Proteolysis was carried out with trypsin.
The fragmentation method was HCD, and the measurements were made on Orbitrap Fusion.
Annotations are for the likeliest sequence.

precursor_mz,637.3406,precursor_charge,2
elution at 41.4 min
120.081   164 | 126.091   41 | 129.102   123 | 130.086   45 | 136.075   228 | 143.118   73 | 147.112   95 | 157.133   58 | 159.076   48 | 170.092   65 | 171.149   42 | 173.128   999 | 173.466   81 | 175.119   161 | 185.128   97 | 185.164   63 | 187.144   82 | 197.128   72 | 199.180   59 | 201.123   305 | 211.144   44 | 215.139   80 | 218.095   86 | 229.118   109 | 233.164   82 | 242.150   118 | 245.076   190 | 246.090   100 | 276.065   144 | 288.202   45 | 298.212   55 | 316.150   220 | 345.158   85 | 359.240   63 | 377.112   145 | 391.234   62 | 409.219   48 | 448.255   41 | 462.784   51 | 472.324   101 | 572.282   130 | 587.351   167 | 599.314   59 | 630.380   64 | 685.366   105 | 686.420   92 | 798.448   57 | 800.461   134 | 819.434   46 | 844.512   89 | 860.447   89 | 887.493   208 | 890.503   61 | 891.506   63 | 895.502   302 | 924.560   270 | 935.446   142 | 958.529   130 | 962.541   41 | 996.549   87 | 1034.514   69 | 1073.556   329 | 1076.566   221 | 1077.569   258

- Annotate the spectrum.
  175.12 y1 +R; 288.20 y2 +I; 359.24 y3 +A; 472.32 y4 +L; 587.35 y5 +D; 686.42 y6 +V; 800.46 y7 +N; 887.49 y8 +S; 958.53 y9 +A; 1073.56 y10 +D; 201.12 b2 +SI; 316.15 b3 +D; 173.13 a2; 298.21 internal-LAI

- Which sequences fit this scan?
  SIDASNVDLAIR
Probability: 0.99
Likely also present: C[+57.0215]DTPLIYYAR, 2+, precursor 636.31. Ions: 276.07 b2; 377.11 b3; 409.22 y3; 572.28 y4; 685.37 y5; 798.45 y6; 895.50 y7; 996.55 y8